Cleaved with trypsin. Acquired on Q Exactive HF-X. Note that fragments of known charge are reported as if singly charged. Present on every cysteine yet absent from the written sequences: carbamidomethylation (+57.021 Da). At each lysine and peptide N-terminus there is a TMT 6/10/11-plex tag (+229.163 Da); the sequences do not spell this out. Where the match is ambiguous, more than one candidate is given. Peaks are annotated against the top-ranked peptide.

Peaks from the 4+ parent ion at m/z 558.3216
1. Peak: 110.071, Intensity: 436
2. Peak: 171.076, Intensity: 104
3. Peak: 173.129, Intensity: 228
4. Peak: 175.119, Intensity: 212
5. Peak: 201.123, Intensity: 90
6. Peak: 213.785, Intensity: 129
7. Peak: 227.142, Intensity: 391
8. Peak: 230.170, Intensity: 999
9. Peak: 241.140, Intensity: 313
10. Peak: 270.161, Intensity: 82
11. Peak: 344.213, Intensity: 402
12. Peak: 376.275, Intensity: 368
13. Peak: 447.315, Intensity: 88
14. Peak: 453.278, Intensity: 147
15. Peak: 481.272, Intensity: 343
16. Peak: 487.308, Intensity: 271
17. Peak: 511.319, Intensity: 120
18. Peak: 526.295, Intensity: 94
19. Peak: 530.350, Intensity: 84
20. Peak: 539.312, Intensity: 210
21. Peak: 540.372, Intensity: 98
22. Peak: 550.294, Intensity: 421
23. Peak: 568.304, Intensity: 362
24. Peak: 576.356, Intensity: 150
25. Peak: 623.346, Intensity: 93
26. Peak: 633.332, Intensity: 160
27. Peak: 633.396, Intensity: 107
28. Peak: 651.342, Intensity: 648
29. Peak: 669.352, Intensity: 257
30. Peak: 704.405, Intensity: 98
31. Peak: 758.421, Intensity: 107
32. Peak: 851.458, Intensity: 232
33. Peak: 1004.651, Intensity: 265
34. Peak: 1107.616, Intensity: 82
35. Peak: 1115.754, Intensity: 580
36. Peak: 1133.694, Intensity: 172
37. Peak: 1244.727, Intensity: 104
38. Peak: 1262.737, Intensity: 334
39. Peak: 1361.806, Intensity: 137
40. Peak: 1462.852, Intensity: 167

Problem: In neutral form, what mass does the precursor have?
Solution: With 1.00728 as the proton mass, (m/z − 1.00728) × 4 = 2229.257 Da.

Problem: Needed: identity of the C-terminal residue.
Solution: Lysine, K.

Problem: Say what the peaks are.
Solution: y1 at 376.28; y3 at 576.36; y5 at 1004.65; y6 at 1133.69; y7 at 1262.74; y8 at 1361.81; y9 at 1462.85; b1 at 344.21; b2 at 481.27; b2++ at 241.14; b3 at 568.30; b4 at 669.35; y2-H2O at 487.31; y7-H2O at 1244.73; b3-H2O at 550.29; b4-H2O at 651.34; b6-H2O at 851.46; a2 at 453.28; int TV-CO at 173.13; int TV at 201.12; H immonium at 110.07; intact tag at 230.17

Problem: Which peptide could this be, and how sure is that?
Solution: NHSTVTVEEAKAEK (confidence 99%)

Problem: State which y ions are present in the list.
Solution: y1, y3, y5, y6, y7, y8 and y9.

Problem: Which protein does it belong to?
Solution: Tripartite motif-containing protein 29 (TRIM29, Q14134), residues 254 to 267.